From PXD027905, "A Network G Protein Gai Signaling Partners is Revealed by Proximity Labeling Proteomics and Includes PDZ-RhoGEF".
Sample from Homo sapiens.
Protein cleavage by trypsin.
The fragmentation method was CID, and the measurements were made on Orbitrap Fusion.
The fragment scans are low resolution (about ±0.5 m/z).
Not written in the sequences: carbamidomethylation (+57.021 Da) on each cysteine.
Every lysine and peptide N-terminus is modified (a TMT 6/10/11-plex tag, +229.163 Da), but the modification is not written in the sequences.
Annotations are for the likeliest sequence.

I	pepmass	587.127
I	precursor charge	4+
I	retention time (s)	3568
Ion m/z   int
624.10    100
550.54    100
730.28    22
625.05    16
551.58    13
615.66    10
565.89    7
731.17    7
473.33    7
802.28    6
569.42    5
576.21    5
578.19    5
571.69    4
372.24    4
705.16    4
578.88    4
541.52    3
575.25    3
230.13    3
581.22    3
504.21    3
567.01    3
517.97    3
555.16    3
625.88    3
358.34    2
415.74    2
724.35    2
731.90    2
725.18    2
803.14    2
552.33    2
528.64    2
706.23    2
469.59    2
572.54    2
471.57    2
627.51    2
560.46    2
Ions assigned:
y2 +PK	473.33
y6 2+	550.54
y9 2+ +PPD	705.16
y11 2+ +PP	802.28
b7 2+	624.10
Best hit: RKPPPPDPATKPK - 99%
Modifications: only the fixed ones
Intensity explained: 58%
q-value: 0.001
Taxon: Homo sapiens
Residues the ladder does not order: R1-K2, P5-D7, P8-K11, P12-K13